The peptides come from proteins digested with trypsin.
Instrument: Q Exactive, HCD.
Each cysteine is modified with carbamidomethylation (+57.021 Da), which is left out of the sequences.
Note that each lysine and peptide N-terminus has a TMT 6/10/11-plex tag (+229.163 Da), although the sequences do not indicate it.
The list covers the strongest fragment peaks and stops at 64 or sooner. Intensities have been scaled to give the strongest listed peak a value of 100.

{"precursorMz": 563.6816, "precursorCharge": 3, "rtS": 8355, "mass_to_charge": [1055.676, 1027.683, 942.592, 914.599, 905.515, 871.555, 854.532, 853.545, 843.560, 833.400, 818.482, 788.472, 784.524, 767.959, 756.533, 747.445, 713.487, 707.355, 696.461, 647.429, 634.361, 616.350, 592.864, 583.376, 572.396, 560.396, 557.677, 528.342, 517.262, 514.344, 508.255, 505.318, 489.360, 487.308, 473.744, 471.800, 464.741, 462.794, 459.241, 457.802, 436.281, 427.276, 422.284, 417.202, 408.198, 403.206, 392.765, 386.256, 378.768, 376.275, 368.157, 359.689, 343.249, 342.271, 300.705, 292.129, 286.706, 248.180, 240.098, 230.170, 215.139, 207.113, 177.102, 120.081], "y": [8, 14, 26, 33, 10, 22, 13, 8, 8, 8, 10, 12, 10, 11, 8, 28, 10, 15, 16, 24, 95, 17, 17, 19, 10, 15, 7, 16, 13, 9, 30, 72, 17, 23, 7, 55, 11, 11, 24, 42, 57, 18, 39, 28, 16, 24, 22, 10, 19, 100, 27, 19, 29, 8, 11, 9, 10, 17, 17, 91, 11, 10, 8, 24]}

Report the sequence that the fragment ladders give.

Precursor at m/z 563.6816 and 3+, hence neutral mass 1688.023 Da.

Reading from the C-terminal end, the y series starts at water plus a proton (19.018):
y1 376.275: +357.257 = K(+229.16)
y2 505.318: +129.043 = E
y3 634.361: +129.043 = E
y4 747.445: +113.084 = L/I
y5 818.482: +71.037 = A
y6 905.515: +87.033 = S
Intact peptide (MH+) less the final y ion: 783.52 = an unresolved gap

b ladder, starting at 1.007 for a proton, read from the N-terminus:
b? 713.487: +712.480 = an unresolved gap
b? 784.524: +71.037 = A
b? 871.555: +87.031 = S
b? 942.592: +71.037 = A
b? 1055.676: +113.084 = L/I
The whole peptide (MH+ - H2O) lies 615.34 above the last b ion, matching an unresolved gap

That gives {712.480}ASALEEK; these steps do not settle the rest. L is written for L/I.

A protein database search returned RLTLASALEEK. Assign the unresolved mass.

712.480 = (+229.16)-RLTL (calculated 712.480)
Peptide mass: 1688.024 Da (calculated).

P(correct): 99%
Assignments: 376.275 (y1), 634.361 (y3), 230.170 (intact tag), 505.318 (y2), 436.281 (b6++), 471.800 (b7++), 914.599 (a7), 747.445 (y4), 942.592 (b7), 487.308 (y2-H2O), 871.555 (b6), 392.765 (b5++), 583.376 (b3-NH3), 427.276 (b6-H2O++), 592.864 (b9++), 616.350 (y3-H2O), 528.342 (b8++), 696.461 (b4-NH3), 1027.683 (a8), 854.532 (b6-NH3), 300.705 (b3++), 215.139 (internal LT), 462.794 (b7-H2O++), 818.482 (y5), 713.487 (b4), 905.515 (y6), 784.524 (b5), 756.533 (a5), 853.545 (b6-H2O), 1055.676 (b8), 843.560 (a6), 557.677 (parent-H2O+++)